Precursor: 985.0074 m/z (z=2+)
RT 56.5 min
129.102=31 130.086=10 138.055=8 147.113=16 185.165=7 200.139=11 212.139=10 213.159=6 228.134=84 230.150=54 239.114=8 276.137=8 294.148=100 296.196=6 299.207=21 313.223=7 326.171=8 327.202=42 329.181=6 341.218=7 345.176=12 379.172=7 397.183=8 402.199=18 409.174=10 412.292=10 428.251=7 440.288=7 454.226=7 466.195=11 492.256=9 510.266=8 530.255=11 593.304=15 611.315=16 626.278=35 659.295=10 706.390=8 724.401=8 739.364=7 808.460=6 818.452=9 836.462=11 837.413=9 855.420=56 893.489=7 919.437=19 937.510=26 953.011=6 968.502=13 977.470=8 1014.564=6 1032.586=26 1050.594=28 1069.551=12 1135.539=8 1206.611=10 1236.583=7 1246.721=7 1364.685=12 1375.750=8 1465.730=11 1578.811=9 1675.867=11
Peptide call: GGIVLTGTHTLPVEQGN[Deamidated]M[Oxidation]K (99%)
Mods: deamidation on N17 and oxidation on M18; Calculated mass: 1967.9986 Da; Explained intensity: 80%; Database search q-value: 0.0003; Observed mass: 1968.000 Da; Residues whose order the peaks leave open: G1-I3, T6-H9, P12-V13
Annotated peaks: 147.113 -> y1 +K, 294.148 -> y2 +M[Oxidation], 409.174 -> y3 +N[Deamidated], 466.195 -> y4 +G, 228.134 -> b3 +GGI, 327.202 -> b4 +V, 440.288 -> b5 +L, 836.462 -> b9, 937.510 -> b10 +T, 1050.594 -> b11 +L, 1246.721 -> b13 +PV, 1375.750 -> b14 +E, 1675.867 -> b17 +QGN[Deamidated], 129.102 -> y1-H2O, 130.086 -> y1-NH3, 230.150 -> y2-CH4SO, 276.137 -> y2-H2O, 345.176 -> y3-CH4SO, 402.199 -> y4-CH4SO, 530.255 -> y5-CH4SO, 659.295 -> y6-CH4SO, 855.420 -> y8-CH4SO, 968.502 -> y9-CH4SO, 1069.551 -> y10-CH4SO, 1206.611 -> y11-CH4SO, 1364.685 -> y13-CH4SO, 1465.730 -> y14-CH4SO, 1578.811 -> y15-CH4SO, 818.452 -> b9-H2O, 1032.586 -> b11-H2O, 200.139 -> a3, 299.207 -> a4, 412.292 -> a5, 953.011 -> precursor-CH4SO^2, 185.165 -> IV-CO internal, 213.159 -> IV internal, 239.114 -> TH internal, 326.171 -> PVE internal, 397.183 -> TGTH internal, 454.226 -> PVEQ internal, 626.278 -> PVEQGN[Deamidated] internal

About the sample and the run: Proteolytic enzyme: trypsin. Instrument | Q Exactive.